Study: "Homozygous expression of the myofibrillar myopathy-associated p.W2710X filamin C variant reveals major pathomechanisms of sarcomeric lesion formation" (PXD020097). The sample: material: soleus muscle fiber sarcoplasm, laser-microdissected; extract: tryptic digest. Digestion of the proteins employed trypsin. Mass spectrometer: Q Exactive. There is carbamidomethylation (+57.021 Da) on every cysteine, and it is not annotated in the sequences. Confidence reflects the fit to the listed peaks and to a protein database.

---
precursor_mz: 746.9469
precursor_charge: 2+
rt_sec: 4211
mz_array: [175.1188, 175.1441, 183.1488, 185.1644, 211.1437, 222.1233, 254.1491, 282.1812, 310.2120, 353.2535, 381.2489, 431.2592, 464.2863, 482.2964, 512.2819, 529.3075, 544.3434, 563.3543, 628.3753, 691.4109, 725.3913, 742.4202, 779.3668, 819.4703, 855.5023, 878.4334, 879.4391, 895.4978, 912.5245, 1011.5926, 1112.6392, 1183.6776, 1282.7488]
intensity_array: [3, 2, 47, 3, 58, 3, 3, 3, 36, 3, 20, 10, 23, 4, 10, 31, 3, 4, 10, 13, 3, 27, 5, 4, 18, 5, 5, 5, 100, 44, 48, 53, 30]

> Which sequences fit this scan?
- PLVATVGLNVPASVR | 99%

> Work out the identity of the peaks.
m/z 175.1188: y1
m/z 183.1488: a2
m/z 211.1437: b2
m/z 310.2120: b3
m/z 353.2535: a4
m/z 381.2489: b4
m/z 464.2863: b5-H2O
m/z 482.2964: b5
m/z 512.2819: y5-NH3
m/z 529.3075: y5
m/z 563.3543: b6-H2O
m/z 628.3753: y6
m/z 725.3913: y7-NH3
m/z 742.4202: y7
m/z 855.5023: y8
m/z 895.4978: y9-NH3
m/z 912.5245: y9
m/z 1011.5926: y10
m/z 1112.6392: y11
m/z 1183.6776: y12
m/z 1282.7488: y13

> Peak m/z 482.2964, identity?
The ion at m/z 482.2964 is b5, corresponding to the first 5 residues (PLVAT), charge 1+.

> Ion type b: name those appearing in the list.
b2, b3, b4 and b5.

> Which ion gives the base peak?
m/z 912.5245 is y9: the last 9 residues (GLNVPASVR), charge 1+.